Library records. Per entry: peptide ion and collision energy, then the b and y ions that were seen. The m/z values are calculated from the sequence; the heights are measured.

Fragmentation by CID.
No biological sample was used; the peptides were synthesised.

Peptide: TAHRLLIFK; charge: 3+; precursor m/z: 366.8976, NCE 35
147.113	3	y1
173.092	12	b2
204.136	1	y3++
233.630	2	b4++
260.678	1	y4++
290.172	5	b5++
294.181	3	y2
317.220	1	y5++
346.714	16	b6++
395.271	11	y6++
403.256	10	b7++
407.265	7	y3
463.800	100	y7++
466.252	1	b4
476.790	10	b8++
499.319	25	y8++
520.349	4	y4
579.336	1	b5
633.433	3	y5
692.420	2	b6
789.535	1	y6
805.504	2	b7

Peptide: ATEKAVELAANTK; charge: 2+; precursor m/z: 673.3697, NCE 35
248.160	5	y2
302.135	2	b3
309.184	1	y6++
362.203	10	y3
365.193	1	b7++
421.735	2	b8++
423.240	1	y8++
430.230	10	b4
433.241	23	y4
457.253	2	b9++
492.772	1	b10++
501.267	24	b5
504.278	26	y5
522.806	35	y10++
549.793	1	b11++
587.327	18	y11++
600.317	30	b12++
600.335	30	b6
617.362	36	y6
637.851	10	y12++
729.378	15	b7
746.404	57	y7
842.462	13	b8
845.473	79	y8
913.499	14	b9
916.510	100	y9
984.536	13	b10
1044.605	13	y10
1098.579	5	b11
1173.647	5	y11
1199.627	4	b12

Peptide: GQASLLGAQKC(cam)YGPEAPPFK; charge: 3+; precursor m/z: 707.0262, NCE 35
257.124	5	b3
280.166	1	y5++
294.181	2	y2
344.156	1	b4
344.687	1	y6++
391.234	3	y3
393.213	25	y7++
421.724	13	y8++
457.241	7	b5
477.772	2	b10++
488.287	49	y4
503.256	6	y9++
557.787	11	b11++
559.324	14	y5
570.325	16	b6
583.271	8	y10++
627.346	4	b7
639.319	31	b12++
647.318	15	y11++
667.830	21	b13++
688.366	12	y6
698.383	20	b8
746.866	14	y13++
775.377	100	y14++
780.877	7	b15++
785.419	33	y7
816.396	59	b16++
826.442	7	b9
831.919	51	y15++
842.441	47	y8
864.922	2	b17++
888.461	12	y16++
913.449	2	b18++
931.977	45	y17++
954.537	7	b10
967.496	70	y18++
986.983	9	b19++
1005.504	15	y9
1031.525	1	y19++
1114.567	4	b11
1165.535	5	y10
1277.631	5	b12
1293.630	1	y11
1334.652	7	b13
1631.785	1	b16

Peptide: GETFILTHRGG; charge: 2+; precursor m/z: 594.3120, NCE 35
187.071	4	b2
264.138	1	y5++
288.119	10	b3
289.162	14	y3
320.680	2	y6++
377.222	5	y7++
426.221	33	y4
435.187	12	b4
450.756	17	y8++
501.280	52	y9++
527.268	77	y5
528.285	52	b9++
548.271	18	b5
556.796	8	b10++
565.801	3	y10++
640.353	100	y6
661.356	6	b6
753.437	42	y7
762.403	3	b7
899.462	4	b8
900.505	13	y8
1001.553	4	y9
1055.563	1	b9
1112.585	1	b10

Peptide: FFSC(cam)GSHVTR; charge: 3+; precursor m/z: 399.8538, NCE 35
175.119	3	y1
188.121	1	y3++
256.651	1	y4++
276.167	1	y2
295.144	15	b2
300.167	1	y5++
375.235	2	y3
382.176	8	b3
408.693	2	y7++
412.163	3	b7++
452.209	100	y8++
461.697	1	b8++
512.221	15	b9++
512.294	15	y4
525.743	16	y9++
542.207	1	b4
599.228	1	b5
599.326	1	y5
656.347	1	y6
686.260	1	b6
816.378	1	y7
823.319	1	b7

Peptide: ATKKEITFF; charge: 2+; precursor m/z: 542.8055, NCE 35
166.086	16	y1
173.092	6	b2
215.145	12	b4++
301.187	3	b3
313.155	44	y2
336.208	2	b6++
386.732	6	b7++
414.202	13	y3
429.282	26	b4
456.763	35	y7++
460.266	100	b8++
507.287	22	y8++
527.286	9	y4
558.325	7	b5
656.329	2	y5
671.409	43	b6
772.456	42	b7
784.424	16	y6
912.519	7	y7
919.525	20	b8